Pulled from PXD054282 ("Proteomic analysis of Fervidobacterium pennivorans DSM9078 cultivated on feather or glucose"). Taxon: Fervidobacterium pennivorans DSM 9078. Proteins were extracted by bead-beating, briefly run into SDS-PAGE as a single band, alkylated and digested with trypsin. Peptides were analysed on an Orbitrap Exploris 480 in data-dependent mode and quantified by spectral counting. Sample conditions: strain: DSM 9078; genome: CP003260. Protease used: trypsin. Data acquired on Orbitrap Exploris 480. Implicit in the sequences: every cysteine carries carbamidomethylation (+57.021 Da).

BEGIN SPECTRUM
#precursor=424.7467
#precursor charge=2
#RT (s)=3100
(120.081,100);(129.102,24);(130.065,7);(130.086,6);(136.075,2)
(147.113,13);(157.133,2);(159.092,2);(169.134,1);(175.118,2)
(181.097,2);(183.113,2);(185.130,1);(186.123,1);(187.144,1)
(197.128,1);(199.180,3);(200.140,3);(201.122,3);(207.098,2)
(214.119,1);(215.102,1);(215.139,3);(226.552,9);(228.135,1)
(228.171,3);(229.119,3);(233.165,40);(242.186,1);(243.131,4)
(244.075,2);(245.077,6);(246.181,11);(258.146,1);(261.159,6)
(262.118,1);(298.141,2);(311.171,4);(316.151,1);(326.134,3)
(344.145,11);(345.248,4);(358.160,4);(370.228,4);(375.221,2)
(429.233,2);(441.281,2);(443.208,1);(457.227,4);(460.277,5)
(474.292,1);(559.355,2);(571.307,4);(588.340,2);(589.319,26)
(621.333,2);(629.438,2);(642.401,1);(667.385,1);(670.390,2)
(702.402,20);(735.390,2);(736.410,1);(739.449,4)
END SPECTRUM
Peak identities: 147.113 [y(1)+], 588.340 [y(5)+], 261.159 [b(2)+], 129.102 [y(1)-H2O+], 130.086 [y(1)-NH3+], 242.186 [y(2)-H2O+], 571.307 [y(5)-NH3+], 233.165 [a(2)+], 157.133 [internal-IA-CO], 185.130 [internal-IA], 120.081 [imm(F)]
Match: FIAEQLK, tentative
Apparently also in the isolation window: FLEDVVK [z=2] - 246.181 [y(2)+], 345.248 [y(3)+], 460.277 [y(4)+], 589.319 [y(5)+], 702.402 [y(6)+]